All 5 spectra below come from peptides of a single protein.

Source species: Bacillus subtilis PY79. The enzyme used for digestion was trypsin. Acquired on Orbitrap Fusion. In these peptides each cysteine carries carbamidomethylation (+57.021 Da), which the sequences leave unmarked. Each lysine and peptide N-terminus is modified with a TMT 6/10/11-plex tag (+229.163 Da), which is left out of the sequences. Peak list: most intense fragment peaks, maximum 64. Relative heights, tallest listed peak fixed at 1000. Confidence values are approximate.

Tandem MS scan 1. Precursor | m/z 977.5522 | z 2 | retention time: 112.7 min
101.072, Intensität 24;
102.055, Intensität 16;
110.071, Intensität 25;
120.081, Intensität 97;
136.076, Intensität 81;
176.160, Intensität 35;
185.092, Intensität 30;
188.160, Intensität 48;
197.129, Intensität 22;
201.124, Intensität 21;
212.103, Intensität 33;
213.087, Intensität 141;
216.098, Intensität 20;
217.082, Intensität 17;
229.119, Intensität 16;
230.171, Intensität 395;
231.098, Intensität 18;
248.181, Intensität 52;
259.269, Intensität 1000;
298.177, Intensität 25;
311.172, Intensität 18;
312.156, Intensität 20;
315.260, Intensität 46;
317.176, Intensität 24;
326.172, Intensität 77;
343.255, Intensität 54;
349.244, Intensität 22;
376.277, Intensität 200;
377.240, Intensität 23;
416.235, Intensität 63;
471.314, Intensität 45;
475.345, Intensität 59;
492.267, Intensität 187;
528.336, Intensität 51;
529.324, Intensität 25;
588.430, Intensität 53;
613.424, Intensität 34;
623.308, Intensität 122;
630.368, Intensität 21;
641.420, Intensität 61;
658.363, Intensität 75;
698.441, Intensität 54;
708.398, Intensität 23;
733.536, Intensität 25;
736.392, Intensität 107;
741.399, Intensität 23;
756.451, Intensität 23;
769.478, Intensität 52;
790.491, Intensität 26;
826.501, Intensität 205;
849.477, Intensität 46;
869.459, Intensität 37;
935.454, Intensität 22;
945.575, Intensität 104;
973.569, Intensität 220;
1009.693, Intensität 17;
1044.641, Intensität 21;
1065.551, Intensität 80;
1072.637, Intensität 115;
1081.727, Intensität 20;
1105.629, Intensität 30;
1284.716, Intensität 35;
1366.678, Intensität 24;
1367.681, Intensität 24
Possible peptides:
1. FDMLLTDVSDIVK: secure, 99%
Assigned peaks: {"tag ion": 230.17, "y1": 376.28, "b2": 492.27, "b3": 623.31, "b4": 736.39, "Imm-F": 120.08, "b7": 1065.55, "y2": 475.35, "y3": 588.43, "b5": 849.48, "y8": 1105.63, "y5": 790.49, "b10 13C": 1367.68, "b10": 1366.68, "b1": 377.24, "a4": 708.40, "a1": 349.24}

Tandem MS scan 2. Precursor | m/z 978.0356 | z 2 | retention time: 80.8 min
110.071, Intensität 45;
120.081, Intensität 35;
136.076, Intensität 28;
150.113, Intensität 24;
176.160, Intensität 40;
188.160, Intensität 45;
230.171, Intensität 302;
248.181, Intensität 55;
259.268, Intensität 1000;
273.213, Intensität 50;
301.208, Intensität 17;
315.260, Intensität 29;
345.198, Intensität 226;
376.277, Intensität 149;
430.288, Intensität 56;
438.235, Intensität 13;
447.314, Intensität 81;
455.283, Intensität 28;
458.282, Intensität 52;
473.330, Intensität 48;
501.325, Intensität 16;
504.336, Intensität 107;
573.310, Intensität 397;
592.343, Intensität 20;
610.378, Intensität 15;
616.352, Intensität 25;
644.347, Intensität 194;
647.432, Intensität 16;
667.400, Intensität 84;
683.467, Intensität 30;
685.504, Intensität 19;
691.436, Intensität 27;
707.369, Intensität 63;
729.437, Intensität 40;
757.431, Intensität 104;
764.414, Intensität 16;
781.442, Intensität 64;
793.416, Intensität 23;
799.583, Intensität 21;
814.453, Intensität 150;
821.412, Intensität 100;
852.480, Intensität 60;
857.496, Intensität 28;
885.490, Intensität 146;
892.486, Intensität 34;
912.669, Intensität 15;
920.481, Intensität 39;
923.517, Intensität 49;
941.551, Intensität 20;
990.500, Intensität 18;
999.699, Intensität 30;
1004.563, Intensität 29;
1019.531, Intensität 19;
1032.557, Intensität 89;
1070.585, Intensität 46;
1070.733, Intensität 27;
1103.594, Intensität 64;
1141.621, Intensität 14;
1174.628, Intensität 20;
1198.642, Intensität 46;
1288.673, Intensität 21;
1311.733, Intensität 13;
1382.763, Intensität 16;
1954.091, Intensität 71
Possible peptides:
1. DIDALGAFAANYGAK: secure, 99%
Assigned peaks: {"b3": 573.31, "tag ion": 230.17, "b1": 345.20, "b4": 644.35, "b6": 814.45, "y1": 376.28, "b7": 885.49, "y3": 504.34, "b5": 757.43, "b8": 1032.56, "y4": 667.40, "y2": 447.31, "y5": 781.44, "b9": 1103.59, "y6": 852.48, "a2": 430.29, "b2": 458.28, "y7": 923.52, "y8": 1070.59, "y10": 1198.64, "a5": 729.44, "Imm-F": 120.08, "a8": 1004.56, "Imm-Y": 136.08, "a7": 857.50, "a4": 616.35, "b11": 1288.67, "b10": 1174.63, "y12": 1382.76, "y5-NH3": 764.41, "y9": 1141.62, "y11": 1311.73}

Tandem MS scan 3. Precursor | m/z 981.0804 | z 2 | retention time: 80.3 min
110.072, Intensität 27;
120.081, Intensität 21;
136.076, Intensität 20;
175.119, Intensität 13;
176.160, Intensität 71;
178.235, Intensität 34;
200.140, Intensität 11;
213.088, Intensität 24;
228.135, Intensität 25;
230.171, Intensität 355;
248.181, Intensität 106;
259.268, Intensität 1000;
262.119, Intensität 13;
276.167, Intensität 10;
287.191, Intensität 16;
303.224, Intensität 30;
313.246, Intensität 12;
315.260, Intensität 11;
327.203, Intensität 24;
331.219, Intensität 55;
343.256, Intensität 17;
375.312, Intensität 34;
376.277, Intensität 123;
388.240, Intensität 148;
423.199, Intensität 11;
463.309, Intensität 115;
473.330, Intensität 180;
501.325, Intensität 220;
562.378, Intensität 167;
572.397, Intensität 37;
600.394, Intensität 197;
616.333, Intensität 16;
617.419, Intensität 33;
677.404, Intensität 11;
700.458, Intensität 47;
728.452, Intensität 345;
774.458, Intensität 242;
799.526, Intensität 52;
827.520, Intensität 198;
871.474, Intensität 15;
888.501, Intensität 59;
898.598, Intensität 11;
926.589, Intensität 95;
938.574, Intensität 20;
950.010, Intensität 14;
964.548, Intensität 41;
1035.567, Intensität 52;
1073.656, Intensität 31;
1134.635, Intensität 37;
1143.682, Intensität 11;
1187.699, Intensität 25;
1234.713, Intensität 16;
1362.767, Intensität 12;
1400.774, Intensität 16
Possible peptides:
1. TGIVQVVFNPDVSK: secure, 99%
Assigned peaks: {"tag ion": 230.17, "b5": 728.45, "y5": 774.46, "b3": 501.33, "b6": 827.52, "b4": 600.39, "a3": 473.33, "y3": 562.38, "b2": 388.24, "y1": 376.28, "y2": 463.31, "b7": 926.59, "y6": 888.50, "b1": 331.22, "a6": 799.53, "y7": 1035.57, "a5": 700.46, "y8": 1134.64, "a4": 572.40, "b8": 1073.66, "a1": 303.22, "b9": 1187.70, "int VQ": 228.14, "int VQV": 327.20, "int PD": 213.09, "Imm-F": 120.08, "y6-NH3": 871.47, "int FN": 262.12, "y4": 677.40, "a7": 898.60, "int VQ-CO": 200.14}

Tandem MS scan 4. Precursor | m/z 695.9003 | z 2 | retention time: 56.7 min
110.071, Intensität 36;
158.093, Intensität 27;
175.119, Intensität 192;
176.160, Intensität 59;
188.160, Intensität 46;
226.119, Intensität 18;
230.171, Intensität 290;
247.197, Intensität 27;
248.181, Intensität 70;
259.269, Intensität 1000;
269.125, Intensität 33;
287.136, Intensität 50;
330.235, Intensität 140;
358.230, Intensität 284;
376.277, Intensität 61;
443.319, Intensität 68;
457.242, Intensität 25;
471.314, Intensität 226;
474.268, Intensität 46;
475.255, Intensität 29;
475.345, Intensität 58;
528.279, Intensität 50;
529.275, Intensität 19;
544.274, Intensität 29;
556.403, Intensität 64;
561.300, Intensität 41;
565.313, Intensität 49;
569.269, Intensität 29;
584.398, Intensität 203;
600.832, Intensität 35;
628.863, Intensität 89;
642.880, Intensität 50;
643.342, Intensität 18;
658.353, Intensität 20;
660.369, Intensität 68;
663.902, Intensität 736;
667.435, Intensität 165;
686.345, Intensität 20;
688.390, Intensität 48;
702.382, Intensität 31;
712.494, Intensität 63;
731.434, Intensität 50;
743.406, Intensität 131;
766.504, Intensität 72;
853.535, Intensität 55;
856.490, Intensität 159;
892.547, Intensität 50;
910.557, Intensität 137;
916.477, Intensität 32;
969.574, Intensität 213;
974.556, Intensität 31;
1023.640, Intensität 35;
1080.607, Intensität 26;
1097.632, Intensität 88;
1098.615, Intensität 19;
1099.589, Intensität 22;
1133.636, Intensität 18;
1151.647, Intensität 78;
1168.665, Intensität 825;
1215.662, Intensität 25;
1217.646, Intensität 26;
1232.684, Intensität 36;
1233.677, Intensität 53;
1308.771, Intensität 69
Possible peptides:
1. QLLM(ox)VSGIER: secure, 99%
Assigned peaks: {"p-CH4SO^2": 663.90, "tag ion": 230.17, "b1": 358.23, "b2": 471.31, "y9-CH4SO": 969.57, "b3": 584.40, "y1": 175.12, "b4-CH4SO": 667.44, "y8-CH4SO": 856.49, "a1": 330.24, "b7-CH4SO": 910.56, "y7-CH4SO": 743.41, "b5-CH4SO": 766.50, "a2": 443.32, "y6": 660.37, "a3": 556.40, "b6-CH4SO": 853.54, "y2-NH3": 287.14, "b4": 731.43, "y4": 474.27, "y5": 561.30, "b8-CH4SO": 1023.64, "b7": 974.56, "y5-NH3": 544.27, "y1-NH3": 158.09, "y4-NH3": 457.24, "y6-NH3": 643.34}

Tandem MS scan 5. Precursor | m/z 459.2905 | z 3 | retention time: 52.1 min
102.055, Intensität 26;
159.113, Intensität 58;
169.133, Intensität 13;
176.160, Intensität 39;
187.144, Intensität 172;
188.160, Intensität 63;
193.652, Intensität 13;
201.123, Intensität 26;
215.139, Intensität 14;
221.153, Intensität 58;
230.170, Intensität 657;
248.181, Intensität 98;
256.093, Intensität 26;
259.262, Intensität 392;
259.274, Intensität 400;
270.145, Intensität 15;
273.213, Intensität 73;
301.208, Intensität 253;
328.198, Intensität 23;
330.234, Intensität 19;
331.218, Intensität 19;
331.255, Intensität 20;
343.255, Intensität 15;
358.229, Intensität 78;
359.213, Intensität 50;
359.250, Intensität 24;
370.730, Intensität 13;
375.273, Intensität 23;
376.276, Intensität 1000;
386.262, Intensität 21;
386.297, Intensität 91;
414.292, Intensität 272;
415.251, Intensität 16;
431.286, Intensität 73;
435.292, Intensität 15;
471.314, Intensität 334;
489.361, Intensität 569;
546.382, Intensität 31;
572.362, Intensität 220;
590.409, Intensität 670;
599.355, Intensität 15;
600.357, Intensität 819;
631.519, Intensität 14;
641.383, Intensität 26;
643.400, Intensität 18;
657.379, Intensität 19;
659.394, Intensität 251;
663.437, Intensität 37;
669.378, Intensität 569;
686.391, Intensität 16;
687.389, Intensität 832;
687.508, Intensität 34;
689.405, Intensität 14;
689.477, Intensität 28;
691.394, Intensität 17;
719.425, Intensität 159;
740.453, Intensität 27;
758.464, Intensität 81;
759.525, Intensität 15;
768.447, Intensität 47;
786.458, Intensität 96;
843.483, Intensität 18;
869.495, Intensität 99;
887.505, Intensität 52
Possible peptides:
1. AIGESVTLK: secure, 99%
Assigned peaks: {"y1": 376.28, "b5": 687.39, "b4": 600.36, "y3": 590.41, "tag ion": 230.17, "y2": 489.36, "b5-H2O": 669.38, "b3": 471.31, "b2": 414.29, "b1": 301.21, "a5": 659.39, "a4": 572.36, "int TL-CO": 187.14, "b7-H2O": 869.50, "b6": 786.46, "a2": 386.30, "a6": 758.46, "a1": 273.21, "b7": 887.51, "b6-H2O": 768.45, "y4": 689.48, "Imm-E": 102.06, "int VT": 201.12, "y1-NH3": 359.25, "int TL": 215.14}

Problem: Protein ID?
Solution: Aspartate--tRNA(Asp/Asn) ligase (aspS, O32038).

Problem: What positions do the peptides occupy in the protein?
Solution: AIGESVTLK (15-23), TGIVQVVFNPDVSK (44-57), QLLMVSGIER (205-214), FDMLLTDVSDIVK (295-307), DIDALGAFAANYGAK (340-354).

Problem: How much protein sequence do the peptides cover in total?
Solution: Coverage by residue: 61 of 592 (10%).